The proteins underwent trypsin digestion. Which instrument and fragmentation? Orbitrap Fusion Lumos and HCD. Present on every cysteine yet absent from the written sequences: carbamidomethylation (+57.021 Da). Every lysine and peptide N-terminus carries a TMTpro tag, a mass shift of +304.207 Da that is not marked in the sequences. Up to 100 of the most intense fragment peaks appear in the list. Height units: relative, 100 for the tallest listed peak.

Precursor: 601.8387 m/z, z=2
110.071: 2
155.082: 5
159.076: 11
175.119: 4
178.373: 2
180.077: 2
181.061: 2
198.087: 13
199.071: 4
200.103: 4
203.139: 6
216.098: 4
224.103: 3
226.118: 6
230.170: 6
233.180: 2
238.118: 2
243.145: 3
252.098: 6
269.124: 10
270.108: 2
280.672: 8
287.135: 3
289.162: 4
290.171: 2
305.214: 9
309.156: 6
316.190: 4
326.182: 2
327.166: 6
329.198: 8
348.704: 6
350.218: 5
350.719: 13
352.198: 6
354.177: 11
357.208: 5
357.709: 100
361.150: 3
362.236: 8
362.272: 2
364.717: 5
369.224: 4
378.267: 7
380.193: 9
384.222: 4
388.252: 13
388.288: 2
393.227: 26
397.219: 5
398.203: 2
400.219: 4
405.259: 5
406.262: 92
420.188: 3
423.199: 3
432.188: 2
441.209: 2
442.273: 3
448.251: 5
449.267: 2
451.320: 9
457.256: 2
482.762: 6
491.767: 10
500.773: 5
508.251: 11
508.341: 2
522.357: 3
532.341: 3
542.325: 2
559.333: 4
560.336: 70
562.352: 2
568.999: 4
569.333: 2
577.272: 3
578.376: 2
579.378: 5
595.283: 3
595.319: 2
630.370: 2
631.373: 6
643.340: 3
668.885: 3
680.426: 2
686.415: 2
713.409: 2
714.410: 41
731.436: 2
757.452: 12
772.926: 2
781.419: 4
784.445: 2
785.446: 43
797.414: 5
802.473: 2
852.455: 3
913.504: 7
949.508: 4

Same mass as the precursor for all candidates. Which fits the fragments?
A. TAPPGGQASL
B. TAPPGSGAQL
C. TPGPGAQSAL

TPGPGAQSAL, choice C. The matched b and y ions number 5 for A, 2 for B and 9 for C.

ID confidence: confident
Annotated peaks: 203.139 y2; 226.118 internal PGA; 269.124 internal AQS-H2O; 287.135 internal AQS; 290.171 y3; 305.214 tag ion; 309.156 internal PGPG; 354.177 internal PGAQ; 378.267 a1; 380.193 internal PGPGA; 400.219 y4-H2O; 406.262 b1; 441.209 internal PGAQS; 508.251 internal PGPGAQ; 532.341 a3; 542.325 b3-H2O; 560.336 b3; 643.340 y7; 686.415 a5; 714.410 b5; 757.452 a6; 785.446 b6; 797.414 y9; 913.504 b7